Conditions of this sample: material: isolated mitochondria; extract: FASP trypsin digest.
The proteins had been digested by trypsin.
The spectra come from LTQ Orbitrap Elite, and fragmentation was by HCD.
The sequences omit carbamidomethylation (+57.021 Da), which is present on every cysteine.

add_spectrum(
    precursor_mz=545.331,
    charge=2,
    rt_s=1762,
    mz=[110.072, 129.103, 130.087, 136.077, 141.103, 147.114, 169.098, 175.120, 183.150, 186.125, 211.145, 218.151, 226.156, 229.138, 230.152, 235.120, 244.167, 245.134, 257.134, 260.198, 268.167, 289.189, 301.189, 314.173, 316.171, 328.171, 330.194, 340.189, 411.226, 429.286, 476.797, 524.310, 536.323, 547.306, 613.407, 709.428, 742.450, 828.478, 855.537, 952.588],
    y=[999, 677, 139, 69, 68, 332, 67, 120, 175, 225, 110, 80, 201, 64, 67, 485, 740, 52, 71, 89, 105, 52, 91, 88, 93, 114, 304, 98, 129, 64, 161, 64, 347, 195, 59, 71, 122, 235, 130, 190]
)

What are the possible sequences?
#1 HPLEALGKPK, 0.90

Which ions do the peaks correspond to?
110.07 imm(H)
129.10 y(1)-H2O+
130.09 y(1)-NH3+
147.11 y(1)+
183.15 int(PL-CO)
186.13 int(GK)
211.15 int(PL)
226.16 y(2)-H2O+
235.12 b(2)+
244.17 y(2)+
314.17 int(LEA)
330.19 b(3)-H2O+
340.19 int(PLE)
411.23 int(PLEA)
429.29 y(4)+
476.80 y(9)++
524.31 int(PLEAL)
536.32 prec-H2O++
613.41 y(6)+
742.45 y(7)+
828.48 b(8)-H2O+
855.54 y(8)+
952.59 y(9)+

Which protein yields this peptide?
Cam1-1p (CAM1-1, A0A1D8PNN8), residues 258 to 267; the same sequence is also encoded elsewhere (other genes: 1).

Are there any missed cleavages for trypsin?
None present.

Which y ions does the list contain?
y1, y2, y4, y6, y7, y8 and y9.